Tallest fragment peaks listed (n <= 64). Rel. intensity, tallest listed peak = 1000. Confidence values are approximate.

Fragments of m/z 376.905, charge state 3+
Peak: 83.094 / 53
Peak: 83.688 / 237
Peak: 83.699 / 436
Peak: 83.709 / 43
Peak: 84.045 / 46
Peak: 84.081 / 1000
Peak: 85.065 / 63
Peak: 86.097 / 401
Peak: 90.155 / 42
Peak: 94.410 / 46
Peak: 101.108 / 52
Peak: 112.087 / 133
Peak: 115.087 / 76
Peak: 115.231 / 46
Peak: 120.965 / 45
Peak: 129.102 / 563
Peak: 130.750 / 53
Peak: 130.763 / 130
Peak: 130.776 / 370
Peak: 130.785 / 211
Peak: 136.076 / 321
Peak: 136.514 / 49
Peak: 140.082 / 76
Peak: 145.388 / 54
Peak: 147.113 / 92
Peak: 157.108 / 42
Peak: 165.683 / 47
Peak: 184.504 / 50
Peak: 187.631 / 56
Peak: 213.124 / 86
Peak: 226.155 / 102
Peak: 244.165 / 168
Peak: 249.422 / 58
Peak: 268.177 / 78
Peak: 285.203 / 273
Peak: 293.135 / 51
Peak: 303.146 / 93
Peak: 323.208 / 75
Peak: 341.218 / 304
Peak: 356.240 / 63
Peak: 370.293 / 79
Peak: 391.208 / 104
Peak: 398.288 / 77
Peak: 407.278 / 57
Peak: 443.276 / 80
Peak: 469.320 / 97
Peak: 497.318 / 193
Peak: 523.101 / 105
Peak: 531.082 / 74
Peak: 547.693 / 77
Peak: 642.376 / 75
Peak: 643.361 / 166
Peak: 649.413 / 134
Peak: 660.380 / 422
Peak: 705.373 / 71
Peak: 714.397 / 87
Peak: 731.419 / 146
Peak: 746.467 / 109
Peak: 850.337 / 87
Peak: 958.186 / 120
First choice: RKLAYRPPK (0.99)
Elemental formula: C52H89N17O11
Calculated mass: 1127.6927 Da
Share of listed intensity explained: 59%
Bonds covered: 7 of 8
Protein match: Cytochrome c1, heme protein, mitochondrial (CYC1, P08574)
Species: Homo sapiens
Precursor neutral mass: 1127.693 Da
Peak annotations: 84.081 (immonium K-NH3) | 86.097 (immonium L/I) | 101.108 (immonium K) | 112.087 (immonium R-NH3) | 129.102 (y1-H2O) | 136.076 (immonium Y) | 147.113 (y1) | 226.155 (y2-H2O) | 244.165 (y2) | 268.177 (b2-NH3) | 285.203 (b2) | 323.208 (y3-H2O) | 341.218 (y3) | 370.293 (a3) | 391.208 (int AYR) | 398.288 (b3) | 443.276 (b7^2) | 469.320 (b4) | 497.318 (y4) | 643.361 (y5-NH3) | 660.380 (y5) | 714.397 (y6-NH3) | 731.419 (y6)

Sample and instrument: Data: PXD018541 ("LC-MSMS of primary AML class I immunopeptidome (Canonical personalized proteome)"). The analysed material came from Homo sapiens. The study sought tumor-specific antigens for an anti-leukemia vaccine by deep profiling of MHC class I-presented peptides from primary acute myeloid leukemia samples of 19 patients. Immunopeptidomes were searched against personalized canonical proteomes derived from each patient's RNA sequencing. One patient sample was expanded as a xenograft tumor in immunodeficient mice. Sample details: material: leukemic blasts; clinical group: acute myeloid leukemia; extract: MHC class I peptides. The analysis was done without digesting the sample with a protease. Mass spectrometer: Q Exactive HF.